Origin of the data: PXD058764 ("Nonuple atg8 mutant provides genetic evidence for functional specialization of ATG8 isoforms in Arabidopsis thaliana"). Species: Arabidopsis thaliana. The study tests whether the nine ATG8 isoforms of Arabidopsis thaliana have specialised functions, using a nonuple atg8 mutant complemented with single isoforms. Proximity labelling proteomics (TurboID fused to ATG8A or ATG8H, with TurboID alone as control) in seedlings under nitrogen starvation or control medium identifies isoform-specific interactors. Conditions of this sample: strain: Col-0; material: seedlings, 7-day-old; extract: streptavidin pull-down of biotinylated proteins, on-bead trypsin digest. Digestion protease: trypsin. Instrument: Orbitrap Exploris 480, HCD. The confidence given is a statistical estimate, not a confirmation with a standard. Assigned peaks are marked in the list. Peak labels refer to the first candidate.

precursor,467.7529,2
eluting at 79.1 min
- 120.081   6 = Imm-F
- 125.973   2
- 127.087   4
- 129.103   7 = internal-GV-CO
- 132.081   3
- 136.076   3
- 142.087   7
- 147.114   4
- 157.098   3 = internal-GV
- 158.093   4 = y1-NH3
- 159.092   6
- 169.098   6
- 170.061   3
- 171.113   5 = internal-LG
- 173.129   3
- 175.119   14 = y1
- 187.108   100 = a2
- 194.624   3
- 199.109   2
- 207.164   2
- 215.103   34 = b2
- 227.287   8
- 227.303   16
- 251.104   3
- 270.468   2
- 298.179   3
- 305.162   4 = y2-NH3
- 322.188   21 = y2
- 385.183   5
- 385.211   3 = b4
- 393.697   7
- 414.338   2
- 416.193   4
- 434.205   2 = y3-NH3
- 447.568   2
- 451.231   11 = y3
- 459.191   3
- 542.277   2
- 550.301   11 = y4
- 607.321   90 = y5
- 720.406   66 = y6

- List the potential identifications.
  1. DVLGVEFR, 99%